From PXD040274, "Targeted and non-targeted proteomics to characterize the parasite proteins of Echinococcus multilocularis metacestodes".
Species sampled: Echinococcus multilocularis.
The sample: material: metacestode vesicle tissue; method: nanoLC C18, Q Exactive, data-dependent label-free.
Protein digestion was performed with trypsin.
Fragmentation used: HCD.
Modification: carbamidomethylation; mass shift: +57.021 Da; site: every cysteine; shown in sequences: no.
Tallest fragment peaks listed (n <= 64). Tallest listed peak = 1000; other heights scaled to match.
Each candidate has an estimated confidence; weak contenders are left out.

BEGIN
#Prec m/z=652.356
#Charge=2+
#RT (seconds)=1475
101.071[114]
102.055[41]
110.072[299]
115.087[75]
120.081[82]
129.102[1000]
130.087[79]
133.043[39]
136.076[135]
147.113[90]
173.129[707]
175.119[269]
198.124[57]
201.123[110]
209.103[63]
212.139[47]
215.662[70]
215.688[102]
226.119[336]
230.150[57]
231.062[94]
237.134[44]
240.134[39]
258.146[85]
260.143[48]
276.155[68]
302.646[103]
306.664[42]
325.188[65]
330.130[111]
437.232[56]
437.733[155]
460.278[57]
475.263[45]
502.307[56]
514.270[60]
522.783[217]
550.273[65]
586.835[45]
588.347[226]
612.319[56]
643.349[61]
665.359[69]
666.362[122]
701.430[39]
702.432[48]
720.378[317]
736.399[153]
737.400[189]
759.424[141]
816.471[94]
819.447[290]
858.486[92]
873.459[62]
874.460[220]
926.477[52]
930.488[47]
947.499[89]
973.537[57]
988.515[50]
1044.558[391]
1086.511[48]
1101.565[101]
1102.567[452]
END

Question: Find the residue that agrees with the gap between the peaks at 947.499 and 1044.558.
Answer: Delta = 97.059; match: proline (P) (residue mass 97.053).

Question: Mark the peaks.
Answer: 175.119 = y1 +R, 550.273 = y5, 720.378 = y7 +GI, 819.447 = y8 +V, 947.499 = y9 +Q, 1044.558 = y10 +P, 522.783 = y10(2+), 586.835 = y11(2+) +K, 260.143 = b2 +MK, 514.270 = y10-NH3(2+), 737.400 = b7-NH3, 643.349 = p-H2O(2+), 325.188 = int PQV, 101.071 = Q immonium, 120.081 = F immonium

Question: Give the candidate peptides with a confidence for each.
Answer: {"MKPQVGINGFGR": 0.90}

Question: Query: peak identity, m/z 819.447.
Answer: m/z: 819.447 | Ion: y8 | Description: the last 8 residues (VGINGFGR), charge 1+